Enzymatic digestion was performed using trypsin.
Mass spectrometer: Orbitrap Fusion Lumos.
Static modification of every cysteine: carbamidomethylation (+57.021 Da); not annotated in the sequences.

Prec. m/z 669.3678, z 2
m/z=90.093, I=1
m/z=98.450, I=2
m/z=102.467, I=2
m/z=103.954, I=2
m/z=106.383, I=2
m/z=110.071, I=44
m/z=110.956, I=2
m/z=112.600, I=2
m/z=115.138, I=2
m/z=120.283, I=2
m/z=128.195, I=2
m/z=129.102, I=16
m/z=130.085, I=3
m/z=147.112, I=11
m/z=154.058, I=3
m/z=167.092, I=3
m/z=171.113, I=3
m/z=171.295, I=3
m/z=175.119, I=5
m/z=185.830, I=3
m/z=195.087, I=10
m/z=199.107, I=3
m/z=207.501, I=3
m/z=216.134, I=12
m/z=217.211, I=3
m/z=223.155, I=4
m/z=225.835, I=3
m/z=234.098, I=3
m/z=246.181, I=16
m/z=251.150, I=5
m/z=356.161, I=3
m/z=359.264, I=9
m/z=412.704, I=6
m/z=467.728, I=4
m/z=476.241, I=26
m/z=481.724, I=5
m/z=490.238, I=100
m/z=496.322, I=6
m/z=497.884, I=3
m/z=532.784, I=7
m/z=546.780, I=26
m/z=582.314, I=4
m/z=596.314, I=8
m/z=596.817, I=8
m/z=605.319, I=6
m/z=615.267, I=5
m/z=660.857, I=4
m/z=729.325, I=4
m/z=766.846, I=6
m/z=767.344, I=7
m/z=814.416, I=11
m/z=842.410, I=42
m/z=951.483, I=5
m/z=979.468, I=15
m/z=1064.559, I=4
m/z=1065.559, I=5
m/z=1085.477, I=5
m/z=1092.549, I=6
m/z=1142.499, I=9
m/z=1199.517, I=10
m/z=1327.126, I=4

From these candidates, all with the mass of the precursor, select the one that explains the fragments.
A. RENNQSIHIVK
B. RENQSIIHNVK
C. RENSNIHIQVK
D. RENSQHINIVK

RENNQSIHIVK, listed as A. b and y ions with a match: 11 for A, 5 for B, 5 for C and 8 for D.

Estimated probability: 0.99
Peaks accounted for:
immonium H 110.071
y(1)-18 129.102
y(1)-17 130.085
y(1) 147.112
IH-28 internal 223.155
y(2) 246.181
IH internal 251.150
b(6)-18^2 356.161
y(3) 359.264
b(7)-18^2 412.704
b(8)-17^2 481.724
b(8)^2 490.238
y(4) 496.322
b(9)^2 546.780
y(10)-18^2 582.314
b(10)^2 596.314
b(10)^2 iso1 596.817
prec-17^2 660.857
b(6) 729.325
a(7) 814.416
b(7) 842.410
b(8) 979.468
a(9) 1064.559
a(9) iso1 1065.559
b(9) 1092.549